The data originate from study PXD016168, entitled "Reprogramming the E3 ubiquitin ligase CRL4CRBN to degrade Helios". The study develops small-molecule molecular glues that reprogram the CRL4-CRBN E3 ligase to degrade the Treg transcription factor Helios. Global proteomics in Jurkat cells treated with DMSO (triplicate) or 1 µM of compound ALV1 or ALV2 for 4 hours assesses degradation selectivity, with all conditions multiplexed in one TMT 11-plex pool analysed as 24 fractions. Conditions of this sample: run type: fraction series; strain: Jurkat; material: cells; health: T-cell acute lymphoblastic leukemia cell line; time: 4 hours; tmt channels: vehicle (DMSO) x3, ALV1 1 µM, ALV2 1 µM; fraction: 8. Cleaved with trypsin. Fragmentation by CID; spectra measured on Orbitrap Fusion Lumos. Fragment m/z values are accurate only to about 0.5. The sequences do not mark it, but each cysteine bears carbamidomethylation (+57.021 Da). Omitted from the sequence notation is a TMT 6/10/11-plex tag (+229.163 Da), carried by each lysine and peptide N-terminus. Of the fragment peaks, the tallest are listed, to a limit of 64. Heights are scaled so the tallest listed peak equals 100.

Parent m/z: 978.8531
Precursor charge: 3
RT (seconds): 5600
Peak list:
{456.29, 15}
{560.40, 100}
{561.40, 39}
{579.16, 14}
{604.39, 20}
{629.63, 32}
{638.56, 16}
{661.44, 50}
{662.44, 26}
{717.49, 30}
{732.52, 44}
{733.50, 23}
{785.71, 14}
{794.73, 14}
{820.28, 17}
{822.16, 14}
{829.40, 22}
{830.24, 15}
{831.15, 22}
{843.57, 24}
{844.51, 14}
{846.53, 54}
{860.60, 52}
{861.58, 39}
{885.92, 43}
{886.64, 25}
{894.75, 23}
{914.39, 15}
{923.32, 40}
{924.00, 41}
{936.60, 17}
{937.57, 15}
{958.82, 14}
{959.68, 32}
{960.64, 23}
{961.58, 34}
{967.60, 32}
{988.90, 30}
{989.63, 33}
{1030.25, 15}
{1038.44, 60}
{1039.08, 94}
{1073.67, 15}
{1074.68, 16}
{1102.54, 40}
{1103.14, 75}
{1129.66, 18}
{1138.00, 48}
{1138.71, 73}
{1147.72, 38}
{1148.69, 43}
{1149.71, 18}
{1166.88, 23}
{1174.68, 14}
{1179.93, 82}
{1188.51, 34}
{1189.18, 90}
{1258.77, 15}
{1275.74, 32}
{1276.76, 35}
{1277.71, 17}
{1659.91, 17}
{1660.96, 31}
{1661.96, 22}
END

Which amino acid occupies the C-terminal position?
Lysine, written K.

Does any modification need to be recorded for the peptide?
No modifications to list.

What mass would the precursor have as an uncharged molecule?
The value is 2933.537 Da, the product of (m/z − 1.00728) and 3.

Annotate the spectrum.
560.40	y(3)
661.44	y(4)
732.52	y(5)
860.60	y(6)
959.68	y(7)
1147.72	y(9)
1659.91	y(14)
936.60	b(7)
1174.68	b(9)
1275.74	b(10)
638.56	b(10) 2+
794.73	b(13) 2+
894.75	b(15) 2+
923.32	b(16) 2+
988.90	b(17) 2+
1038.44	b(18) 2+
1102.54	b(19) 2+
1138.00	b(20) 2+
1188.51	b(21) 2+
843.57	y(6)-NH3
1129.66	y(9)-H2O
1258.77	b(10)-NH3
785.71	b(13)-H2O 2+
1073.67	b(8) or y(18) 2+
561.40	y(3) 13C
662.44	y(4) 13C
733.50	y(5) 13C
844.51	y(6)-NH3 13C
960.64	y(7) 13C

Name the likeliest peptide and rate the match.
VANTSSFHTTPNTSLGMVQATPSK, very high